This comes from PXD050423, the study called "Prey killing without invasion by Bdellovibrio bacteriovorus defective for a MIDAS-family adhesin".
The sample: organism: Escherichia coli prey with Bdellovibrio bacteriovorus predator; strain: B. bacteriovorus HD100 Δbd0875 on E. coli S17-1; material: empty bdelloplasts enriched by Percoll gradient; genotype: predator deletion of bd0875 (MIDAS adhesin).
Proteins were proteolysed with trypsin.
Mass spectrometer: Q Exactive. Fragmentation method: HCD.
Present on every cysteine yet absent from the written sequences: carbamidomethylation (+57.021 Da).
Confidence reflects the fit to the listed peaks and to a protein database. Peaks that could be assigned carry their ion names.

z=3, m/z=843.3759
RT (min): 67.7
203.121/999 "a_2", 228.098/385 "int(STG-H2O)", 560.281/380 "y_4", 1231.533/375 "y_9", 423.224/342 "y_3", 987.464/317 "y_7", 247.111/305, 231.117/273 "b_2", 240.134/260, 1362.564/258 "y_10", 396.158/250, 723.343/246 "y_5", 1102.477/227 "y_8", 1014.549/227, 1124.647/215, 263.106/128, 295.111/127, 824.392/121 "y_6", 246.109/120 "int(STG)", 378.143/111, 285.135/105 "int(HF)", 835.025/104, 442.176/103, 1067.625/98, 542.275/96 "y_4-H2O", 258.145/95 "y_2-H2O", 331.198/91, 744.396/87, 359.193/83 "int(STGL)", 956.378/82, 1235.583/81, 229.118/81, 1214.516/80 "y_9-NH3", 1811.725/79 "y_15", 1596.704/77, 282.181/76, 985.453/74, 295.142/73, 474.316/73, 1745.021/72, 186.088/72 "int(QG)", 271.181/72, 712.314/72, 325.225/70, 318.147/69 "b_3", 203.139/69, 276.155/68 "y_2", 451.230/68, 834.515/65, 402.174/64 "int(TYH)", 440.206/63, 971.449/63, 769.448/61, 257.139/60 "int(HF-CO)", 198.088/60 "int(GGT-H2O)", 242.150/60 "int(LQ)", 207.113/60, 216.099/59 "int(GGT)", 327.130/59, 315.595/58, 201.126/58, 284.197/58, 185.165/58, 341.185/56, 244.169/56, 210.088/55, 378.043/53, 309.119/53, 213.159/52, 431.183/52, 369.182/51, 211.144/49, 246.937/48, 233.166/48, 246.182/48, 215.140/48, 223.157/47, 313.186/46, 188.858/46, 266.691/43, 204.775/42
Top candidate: VMSTGLQGGTSFMEDYTYHFEK (confident, 99%)
Share of listed intensity explained: 52%
Bonds covered: 12 of 21
Neutral mass: 2527.106 Da